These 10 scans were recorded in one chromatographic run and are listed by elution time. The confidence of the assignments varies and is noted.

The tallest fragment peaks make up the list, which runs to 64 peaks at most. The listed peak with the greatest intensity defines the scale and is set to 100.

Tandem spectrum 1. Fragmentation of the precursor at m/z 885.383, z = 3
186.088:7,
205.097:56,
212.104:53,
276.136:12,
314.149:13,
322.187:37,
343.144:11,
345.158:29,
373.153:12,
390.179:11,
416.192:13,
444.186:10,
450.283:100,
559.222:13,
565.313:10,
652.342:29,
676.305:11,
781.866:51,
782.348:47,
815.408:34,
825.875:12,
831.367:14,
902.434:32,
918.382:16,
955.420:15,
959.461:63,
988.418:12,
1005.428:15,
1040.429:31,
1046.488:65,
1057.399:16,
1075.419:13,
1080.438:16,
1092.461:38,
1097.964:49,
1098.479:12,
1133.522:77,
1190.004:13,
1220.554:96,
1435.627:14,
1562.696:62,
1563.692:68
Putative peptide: FGANANGNGNSSPN(deam)MSSSGSYSDFRK
Estimated probability: 0.60
Next best: FGANANGN(deam)GNSSPNMSSSGSYSDFRK (0.25); FGANANGNGN(deam)SSPNMSSSGSYSDFRK (0.05)
The doubt is over which residue is modified.
Assigned peaks (first sequence): 450.283 is y3+ +FRK, 565.313 is y4+ +D, 652.342 is y5+ +S, 815.408 is y6+ +Y, 902.434 is y7+ +S, 959.461 is y8+ +G, 1046.488 is y9+ +S, 1133.522 is y10+ +S, 1220.554 is y11+ +S, 676.305 is y12++ +M, 1563.692 is y14+ +PN(deam), 782.348 is y14++, 1040.429 is y20++, 1190.004 is y23++ +NAN, 205.097 is b2+ +FG, 276.136 is b3+ +A, 390.179 is b4+ +N, 373.153 is b4-NH3+, 444.186 is b5-NH3+, 186.088 is int. AN, 314.149 is int. GANA

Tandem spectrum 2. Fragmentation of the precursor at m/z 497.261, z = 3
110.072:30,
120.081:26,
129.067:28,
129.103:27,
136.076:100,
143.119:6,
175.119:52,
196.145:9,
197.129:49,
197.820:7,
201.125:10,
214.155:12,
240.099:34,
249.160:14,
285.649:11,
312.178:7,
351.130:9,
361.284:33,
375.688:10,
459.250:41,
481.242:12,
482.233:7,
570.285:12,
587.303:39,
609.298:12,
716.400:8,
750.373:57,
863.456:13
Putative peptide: QLEQQLYQFHR
Estimated probability: 0.99
PTMs: none | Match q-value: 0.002
Assigned peaks: 175.119 is y1+ +R, 312.178 is y2+ +H, 459.250 is y3+ +F, 587.303 is y4+ +Q, 750.373 is y5+ +Y, 375.688 is y5++, 863.456 is y6+ +L, 570.285 is y4-NH3+, 481.242 is b4-H2O+, 482.233 is b4-NH3+, 609.298 is b5-H2O+, 214.155 is a2+, 110.072 is imm H, 120.081 is imm F, 136.076 is imm Y

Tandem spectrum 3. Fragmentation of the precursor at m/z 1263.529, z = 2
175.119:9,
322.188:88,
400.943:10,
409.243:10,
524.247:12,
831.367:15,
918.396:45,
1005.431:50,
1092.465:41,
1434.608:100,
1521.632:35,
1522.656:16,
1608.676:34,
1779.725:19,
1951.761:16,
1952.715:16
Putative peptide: FGANANGN(deam)GNSSPNMSSSGSYSDFR
Estimated probability: 0.70
Next best: FGANAN(deam)GNGNSSPNMSSSGSYSDFR (0.15)
Assigned peaks (first sequence): 175.119 is y1+ +R, 322.188 is y2+ +F, 524.247 is y4+ +SD, 831.367 is y7+ +GSY, 918.396 is y8+ +S, 1005.431 is y9+ +S, 1092.465 is y10+ +S, 1434.608 is y13+ +PNM, 1608.676 is y15+ +SS, 1779.725 is y17+ +GN, 1951.761 is y19+ +GN(deam)

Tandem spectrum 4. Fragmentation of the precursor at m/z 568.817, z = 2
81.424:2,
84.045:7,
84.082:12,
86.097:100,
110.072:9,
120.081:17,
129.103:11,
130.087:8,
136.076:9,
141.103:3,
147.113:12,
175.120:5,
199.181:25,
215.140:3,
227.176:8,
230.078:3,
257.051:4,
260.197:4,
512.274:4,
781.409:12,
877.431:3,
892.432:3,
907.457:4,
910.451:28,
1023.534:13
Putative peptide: ILELEEQLK + a sodium ion in place of a proton (+21.982 Da) (site open)
Estimated probability: 0.90
Assigned peaks: 147.113 is y1+ +K, 260.197 is y2+ +L, 781.409 is y6+, 910.451 is y7+ +E, 1023.534 is y8+ +L, 512.274 is y8++, 227.176 is b2+ +IL, 877.431 is b7+, 129.103 is y1-H2O+, 130.087 is y1-NH3+, 199.181 is a2+, 84.045 is imm E-H2O, 84.082 is imm K-NH3, 86.097 is imm L/I

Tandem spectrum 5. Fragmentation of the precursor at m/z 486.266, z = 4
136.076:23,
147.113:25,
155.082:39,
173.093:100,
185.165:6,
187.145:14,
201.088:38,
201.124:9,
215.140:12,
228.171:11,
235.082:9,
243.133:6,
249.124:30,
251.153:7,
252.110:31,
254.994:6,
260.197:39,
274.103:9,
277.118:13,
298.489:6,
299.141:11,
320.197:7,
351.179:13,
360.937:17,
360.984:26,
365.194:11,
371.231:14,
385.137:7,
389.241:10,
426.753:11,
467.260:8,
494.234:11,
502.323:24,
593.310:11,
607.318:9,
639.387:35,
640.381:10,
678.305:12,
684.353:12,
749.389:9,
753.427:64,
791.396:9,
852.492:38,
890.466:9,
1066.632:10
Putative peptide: AEVKFEGDTLVNHIELK
Estimated probability: 0.75
Assigned peaks: 147.113 is y1+ +K, 260.197 is y2+ +L, 389.241 is y3+ +E, 502.323 is y4+ +I, 639.387 is y5+ +H, 320.197 is y5++, 753.427 is y6+ +N, 852.492 is y7+ +V, 426.753 is y7++, 1066.632 is y9+ +TL, 684.353 is y12++ +EGD, 201.088 is b2+ +AE, 371.231 is y3-H2O+, 749.389 is y13-NH3++, 173.093 is a2+, 187.145 is int. TL-CO, 215.140 is int. TL, 228.171 is int. VK, 243.133 is int. IE, 249.124 is int. FE-CO, 251.153 is int. HI, 252.110 is int. NH, 274.103 is int. GDT, 277.118 is int. FE, 351.179 is int. VNH, 365.194 is int. NHI, 494.234 is int. NHIE

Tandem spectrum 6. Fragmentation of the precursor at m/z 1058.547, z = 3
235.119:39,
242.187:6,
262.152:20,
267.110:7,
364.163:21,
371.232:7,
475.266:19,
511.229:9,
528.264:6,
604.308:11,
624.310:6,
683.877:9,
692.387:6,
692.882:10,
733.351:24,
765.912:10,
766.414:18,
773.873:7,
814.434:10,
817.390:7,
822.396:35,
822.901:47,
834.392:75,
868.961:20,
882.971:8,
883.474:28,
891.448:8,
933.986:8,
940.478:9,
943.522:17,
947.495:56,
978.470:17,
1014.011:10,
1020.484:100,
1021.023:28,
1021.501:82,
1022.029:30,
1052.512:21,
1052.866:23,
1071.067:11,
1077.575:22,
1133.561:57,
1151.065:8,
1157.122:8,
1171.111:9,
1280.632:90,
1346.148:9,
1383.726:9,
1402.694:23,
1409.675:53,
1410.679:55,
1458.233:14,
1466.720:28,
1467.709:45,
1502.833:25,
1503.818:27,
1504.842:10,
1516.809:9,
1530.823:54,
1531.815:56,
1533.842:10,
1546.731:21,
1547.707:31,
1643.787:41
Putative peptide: IKELESSRPVE(me)TFPHEFLWTEEVNSR
Estimated probability: 0.75
Next best: IKELE(me)SSRPVETFPHEFLWTEEVNSR (0.05)
The doubt is over which residue is modified.
Assigned peaks (first sequence): 262.152 is y2+ +SR, 475.266 is y4+ +VN, 604.308 is y5+ +E, 733.351 is y6+ +E, 834.392 is y7+ +T, 1020.484 is y8+ +W, 1133.561 is y9+ +L, 1280.632 is y10+ +F, 1409.675 is y11+ +E, 1546.731 is y12+ +H, 773.873 is y12++, 1643.787 is y13+ +P, 822.396 is y13++, 1466.720 is y24++, 242.187 is b2+ +IK, 371.232 is b3+ +E, 943.522 is b8+, 692.387 is b12++, 1530.823 is b13+ +F, 765.912 is b13++, 814.434 is b14++ +P, 882.971 is b15++ +H, 947.495 is b16++ +E, 1021.023 is b17++ +F, 1077.575 is b18++ +L, 683.877 is b12-NH3++, 1502.833 is a13+, 1052.866 is prec-NH3+++, 235.119 is int. PH, 267.110 is int. HE, 364.163 is int. PHE, 511.229 is int. FPHE, 692.882 is b12++ isotope, 766.414 is b13++ isotope, 822.901 is y13++ isotope, 1410.679 is y11+ isotope, 1531.815 is b13+ isotope

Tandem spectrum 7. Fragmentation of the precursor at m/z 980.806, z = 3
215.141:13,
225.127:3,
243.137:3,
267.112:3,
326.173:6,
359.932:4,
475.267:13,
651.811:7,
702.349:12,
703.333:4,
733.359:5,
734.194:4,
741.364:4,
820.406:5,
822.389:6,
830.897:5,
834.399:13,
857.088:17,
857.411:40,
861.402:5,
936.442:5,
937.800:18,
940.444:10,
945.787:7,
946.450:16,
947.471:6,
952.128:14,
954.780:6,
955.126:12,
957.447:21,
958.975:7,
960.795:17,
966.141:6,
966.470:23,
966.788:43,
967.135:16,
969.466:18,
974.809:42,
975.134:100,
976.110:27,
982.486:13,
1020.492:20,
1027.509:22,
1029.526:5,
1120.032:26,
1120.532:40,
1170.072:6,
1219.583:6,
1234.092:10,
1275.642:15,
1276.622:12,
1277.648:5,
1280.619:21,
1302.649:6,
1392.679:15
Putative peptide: ELESSRPVETFPHEFLWTEEVNSR, carrying a sodium ion in place of a proton (+21.982 Da) at an undetermined site
Estimated probability: 0.40
Assigned peaks: 475.267 is y4+, 733.359 is y6+ +EE, 834.399 is y7+ +T, 1020.492 is y8+ +W, 1280.619 is y10+ +FL, 957.447 is y15++, 1120.032 is y18++ +PVE, 857.088 is y21+++ +SSR, 243.137 is b2+ +EL, 702.349 is b6+, 1027.509 is b9+ +PVE, 1275.642 is b11+ +TF, 830.897 is b14++ +PHE(na), 1276.622 is y21-NH3++, 225.127 is b2-H2O+, 822.389 is b14-NH3++, 215.141 is a2+, 974.809 is prec-H2O+++, 975.134 is prec-NH3+++, 326.173 is int. PVE, 1120.532 is y18++ isotope

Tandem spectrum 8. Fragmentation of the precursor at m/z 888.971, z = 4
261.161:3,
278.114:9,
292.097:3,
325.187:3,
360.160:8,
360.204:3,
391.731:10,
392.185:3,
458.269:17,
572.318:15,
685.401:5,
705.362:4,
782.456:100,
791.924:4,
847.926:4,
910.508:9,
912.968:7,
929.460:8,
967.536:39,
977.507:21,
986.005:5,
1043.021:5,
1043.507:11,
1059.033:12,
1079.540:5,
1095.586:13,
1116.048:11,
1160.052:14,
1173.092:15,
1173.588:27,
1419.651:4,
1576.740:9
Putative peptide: IFN(deam)GSGKPVDKGPNVLAEEYLDIQGQPINPSVR
Estimated probability: 0.85
PTMs: deamidation on N3
Assigned peaks: 458.269 is y4+, 572.318 is y5+ +N, 685.401 is y6+ +I, 782.456 is y7+ +P, 391.731 is y7++, 910.508 is y8+ +Q, 967.536 is y9+ +G, 1095.586 is y10+ +Q, 929.460 is y16++, 261.161 is b2+ +IF, 705.362 is b7+, 912.968 is b18++, 977.507 is b19++ +E, 1059.033 is b20++ +Y, 1173.092 is b22++ +LD, 791.924 is y14-NH3++, 325.187 is int. PIN, 392.185 is int. YLD, 1173.588 is b22++ isotope

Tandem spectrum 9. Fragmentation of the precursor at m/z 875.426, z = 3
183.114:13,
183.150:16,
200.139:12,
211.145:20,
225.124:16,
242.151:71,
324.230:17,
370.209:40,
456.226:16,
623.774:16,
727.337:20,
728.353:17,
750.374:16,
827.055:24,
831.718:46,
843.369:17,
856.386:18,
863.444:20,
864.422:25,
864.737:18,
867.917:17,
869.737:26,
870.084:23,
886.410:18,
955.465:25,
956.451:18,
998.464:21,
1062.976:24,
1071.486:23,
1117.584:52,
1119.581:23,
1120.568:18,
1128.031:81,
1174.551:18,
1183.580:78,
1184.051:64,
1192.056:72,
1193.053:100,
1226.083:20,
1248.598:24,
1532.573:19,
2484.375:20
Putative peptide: IQQIEELENQLEQQLYQFHR and a calcium ion in place of two protons (+37.947 Da), position not fixed by the fragments
Estimated probability: 0.40
Assigned peaks: 750.374 is y5+, 863.444 is y6+ +L, 1119.581 is y8+ +QQ, 1248.598 is y9+ +E, 1071.486 is y16++, 1128.031 is y17++ +I, 1192.056 is y18++ +Q, 242.151 is b2+ +IQ, 370.209 is b3+ +Q, 1062.976 is y16-NH3++, 225.124 is b2-NH3+, 869.737 is prec-NH3+++

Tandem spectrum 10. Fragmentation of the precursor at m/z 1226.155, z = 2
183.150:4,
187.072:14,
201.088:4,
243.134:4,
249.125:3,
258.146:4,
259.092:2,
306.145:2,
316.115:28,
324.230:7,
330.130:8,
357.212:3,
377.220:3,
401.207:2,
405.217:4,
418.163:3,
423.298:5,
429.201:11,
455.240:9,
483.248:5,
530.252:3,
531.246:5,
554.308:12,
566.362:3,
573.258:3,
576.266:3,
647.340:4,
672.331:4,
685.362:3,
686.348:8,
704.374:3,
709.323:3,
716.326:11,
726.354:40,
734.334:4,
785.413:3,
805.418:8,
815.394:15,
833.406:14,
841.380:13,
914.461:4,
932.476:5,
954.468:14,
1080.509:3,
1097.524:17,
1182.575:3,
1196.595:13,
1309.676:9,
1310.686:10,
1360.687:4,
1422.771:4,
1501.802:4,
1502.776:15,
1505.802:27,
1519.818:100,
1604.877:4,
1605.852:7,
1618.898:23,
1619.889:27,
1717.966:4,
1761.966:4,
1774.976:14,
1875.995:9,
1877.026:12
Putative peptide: GEELFTGVVPILVE(me)LDGDVNGHK
Estimated probability: 0.90
PTMs: methylation on E14 | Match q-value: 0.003
Assigned peaks: 455.240 is y4+, 554.308 is y5+ +V, 726.354 is y7+ +GD, 841.380 is y8+ +D, 954.468 is y9+ +L, 1097.524 is y10+ +E(me), 1196.595 is y11+ +V, 1309.676 is y12+ +L, 1422.771 is y13+ +I, 1519.818 is y14+ +P, 1618.898 is y15+ +V, 1717.966 is y16+ +V, 1774.976 is y17+ +G, 187.072 is b2+ +GE, 316.115 is b3+ +E, 429.201 is b4+ +L, 576.266 is b5+ +F, 734.334 is b7+ +TG, 833.406 is b8+ +V, 932.476 is b9+ +V, 709.323 is y7-NH3+, 1080.509 is y10-NH3+, 1501.802 is y14-H2O+, 1502.776 is y14-NH3+, 716.326 is b7-H2O+, 815.394 is b8-H2O+, 914.461 is b9-H2O+, 401.207 is a4+, 243.134 is int. EL, 249.125 is int. FT, 258.146 is int. TGV, 259.092 is int. EE, 306.145 is int. FTG, 324.230 is int. PIL, 357.212 is int. TGVV, 405.217 is int. FTGV, 423.298 is int. VPIL, 1310.686 is y12+ isotope, 1619.889 is y15+ isotope

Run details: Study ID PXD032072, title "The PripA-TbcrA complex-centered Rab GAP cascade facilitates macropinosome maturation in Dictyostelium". Sampled organism(s): Dictyostelium discoideum. The study identifies the PripA-TbcrA complex acting as a Rab GAP cascade during macropinosome maturation in Dictyostelium. Proteins bound to PripA-GFP were pulled down with anti-GFP beads, separated by SDS-PAGE, and each lane was cut into three slices for LC-MS/MS. Protease used: trypsin. Instrument: Q Exactive; fragmentation: HCD.